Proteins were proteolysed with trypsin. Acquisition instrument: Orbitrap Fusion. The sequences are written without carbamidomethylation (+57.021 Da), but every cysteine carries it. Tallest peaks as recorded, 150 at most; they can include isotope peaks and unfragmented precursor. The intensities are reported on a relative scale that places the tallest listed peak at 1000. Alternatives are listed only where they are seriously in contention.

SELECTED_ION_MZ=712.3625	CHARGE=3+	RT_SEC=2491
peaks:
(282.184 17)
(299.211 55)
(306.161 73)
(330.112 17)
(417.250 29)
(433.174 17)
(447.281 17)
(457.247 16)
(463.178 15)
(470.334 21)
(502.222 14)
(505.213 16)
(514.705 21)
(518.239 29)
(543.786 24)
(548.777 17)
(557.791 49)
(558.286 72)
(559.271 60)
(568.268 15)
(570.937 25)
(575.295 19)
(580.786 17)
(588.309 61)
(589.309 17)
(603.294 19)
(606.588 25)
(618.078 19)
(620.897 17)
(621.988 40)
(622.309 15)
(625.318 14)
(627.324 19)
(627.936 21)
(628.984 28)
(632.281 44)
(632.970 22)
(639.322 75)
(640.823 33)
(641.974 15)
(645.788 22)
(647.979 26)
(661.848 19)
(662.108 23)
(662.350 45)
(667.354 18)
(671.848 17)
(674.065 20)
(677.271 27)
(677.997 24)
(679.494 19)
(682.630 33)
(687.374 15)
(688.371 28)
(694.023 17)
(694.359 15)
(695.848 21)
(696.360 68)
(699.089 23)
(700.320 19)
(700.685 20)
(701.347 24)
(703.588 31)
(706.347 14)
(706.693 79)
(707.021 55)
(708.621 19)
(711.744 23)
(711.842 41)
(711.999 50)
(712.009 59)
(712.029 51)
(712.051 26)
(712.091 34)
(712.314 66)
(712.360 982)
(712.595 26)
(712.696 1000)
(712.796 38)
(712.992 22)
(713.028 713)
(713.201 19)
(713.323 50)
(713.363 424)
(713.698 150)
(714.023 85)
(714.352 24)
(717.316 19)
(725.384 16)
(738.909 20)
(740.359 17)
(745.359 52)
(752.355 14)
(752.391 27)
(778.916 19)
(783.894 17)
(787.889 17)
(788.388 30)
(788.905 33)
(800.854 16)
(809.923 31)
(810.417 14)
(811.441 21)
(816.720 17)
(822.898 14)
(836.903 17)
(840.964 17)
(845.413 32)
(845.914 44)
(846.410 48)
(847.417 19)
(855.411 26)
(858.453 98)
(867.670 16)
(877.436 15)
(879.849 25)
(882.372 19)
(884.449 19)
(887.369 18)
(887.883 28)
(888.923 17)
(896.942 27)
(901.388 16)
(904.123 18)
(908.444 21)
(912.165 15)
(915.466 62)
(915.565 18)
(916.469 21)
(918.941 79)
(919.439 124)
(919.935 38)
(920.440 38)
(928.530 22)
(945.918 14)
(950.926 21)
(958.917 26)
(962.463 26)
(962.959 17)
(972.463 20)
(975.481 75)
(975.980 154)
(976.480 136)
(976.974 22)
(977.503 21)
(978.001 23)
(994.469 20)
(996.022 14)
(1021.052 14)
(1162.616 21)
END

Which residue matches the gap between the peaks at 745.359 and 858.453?
Gap 113.094: leucine or isoleucine (L/I), residue mass 113.084.

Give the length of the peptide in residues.
A total of 18 residues.

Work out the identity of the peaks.
prec+++ M+1: 712.70
prec+++: 712.36
prec+++ M+2: 713.03
prec+++ M+3: 713.36
y16++ M+1: 975.98
y16++ M+2: 976.48
y15++ M+1: 919.44
y7: 858.45
y15++: 918.94
prec-NH3+++: 706.69
b11++: 639.32
y16++: 975.48
y2: 306.16
b16++: 915.47
b3: 299.21
prec-NH3+++ M+1: 707.02
y6: 745.36
b10++: 557.79
y14++ M+2: 846.41
b6: 662.35
y5: 632.28
y14++ M+1: 845.91
y15++ M+3: 920.44
y15++ M+2: 919.94
y14++: 845.41
y13++ M+1: 788.39
y4: 518.24
b13++: 752.39
y16++ M+3: 976.97
b9: 977.50
b17-NH3++: 972.46
b3-NH3: 282.18
y11++: 671.85
y14-NH3++: 836.90
b10-H2O++: 548.78
y13++: 787.89
prec-H2O+++: 706.35

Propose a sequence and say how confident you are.
GKLFDTMIAHYLINPDMR
Chance of being right: 99%

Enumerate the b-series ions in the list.
b3, b6, b9, b10, b11, b13 and b16.

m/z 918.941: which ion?
m/z 918.941: y15++, the last 15 residues (FDTMIAHYLINPDMR), charge 2+.